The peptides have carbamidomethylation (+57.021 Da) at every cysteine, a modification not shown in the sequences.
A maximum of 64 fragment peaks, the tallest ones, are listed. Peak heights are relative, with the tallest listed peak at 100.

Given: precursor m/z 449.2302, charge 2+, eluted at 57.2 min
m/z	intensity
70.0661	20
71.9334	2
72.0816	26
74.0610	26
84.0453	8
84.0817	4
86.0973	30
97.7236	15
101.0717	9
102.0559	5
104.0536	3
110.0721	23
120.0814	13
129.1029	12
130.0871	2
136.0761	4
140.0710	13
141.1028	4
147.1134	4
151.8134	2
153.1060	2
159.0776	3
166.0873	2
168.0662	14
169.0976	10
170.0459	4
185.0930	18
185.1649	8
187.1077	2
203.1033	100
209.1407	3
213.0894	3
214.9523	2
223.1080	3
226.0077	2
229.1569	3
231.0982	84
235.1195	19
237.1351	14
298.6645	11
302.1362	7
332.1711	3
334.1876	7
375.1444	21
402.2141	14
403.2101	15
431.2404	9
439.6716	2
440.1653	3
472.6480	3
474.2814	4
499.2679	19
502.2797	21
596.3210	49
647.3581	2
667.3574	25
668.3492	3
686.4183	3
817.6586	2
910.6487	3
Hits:
1) TEAPPHVF	very strong
Monoisotopic mass: 896.4392 Da; Share of listed intensity explained: 70%; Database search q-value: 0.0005
Peak identities:
70.0661	20	immonium P
71.9334	2	?
72.0816	26	immonium V
74.0610	26	a1
84.0453	8	immonium E-H2O
84.0817	4	?
86.0973	30	?
97.7236	15	?
101.0717	9	?
102.0559	5	immonium E
104.0536	3	?
110.0721	23	immonium H
120.0814	13	immonium F
129.1029	12	?
130.0871	2	?
136.0761	4	?
140.0710	13	?
141.1028	4	AP-CO internal
147.1134	4	?
151.8134	2	?
153.1060	2	?
159.0776	3	?
166.0873	2	y1
168.0662	14	?
169.0976	10	AP internal
170.0459	4	?
185.0930	18	?
185.1649	8	?
187.1077	2	?
203.1033	100	a2
209.1407	3	HV-CO internal
213.0894	3	b2-H2O
214.9523	2	?
223.1080	3	?
226.0077	2	?
229.1569	3	?
231.0982	84	b2
235.1195	19	PH internal
237.1351	14	HV internal
298.6645	11	y5 2+
302.1362	7	b3
332.1711	3	PPH internal
334.1876	7	PHV internal
375.1444	21	?
402.2141	14	y3
403.2101	15	APPH internal
431.2404	9	PPHV internal
439.6716	2	?
440.1653	3	?
472.6480	3	?
474.2814	4	?
499.2679	19	y4
502.2797	21	?
596.3210	49	y5
647.3581	2	?
667.3574	25	y6
668.3492	3	?
686.4183	3	?
817.6586	2	?
910.6487	3	?

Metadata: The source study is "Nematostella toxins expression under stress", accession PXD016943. Sample from Nematostella vectensis. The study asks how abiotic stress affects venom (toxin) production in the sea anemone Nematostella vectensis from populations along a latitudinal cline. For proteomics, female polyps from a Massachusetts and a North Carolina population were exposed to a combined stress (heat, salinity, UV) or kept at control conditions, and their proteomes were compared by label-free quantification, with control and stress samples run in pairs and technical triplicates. Recorded for this sample: material: whole polyps (3 females pooled); strain: North Carolina population; treatment: control (20 °C, normal conditions). Digest: trypsin. Setup: Q Exactive, HCD.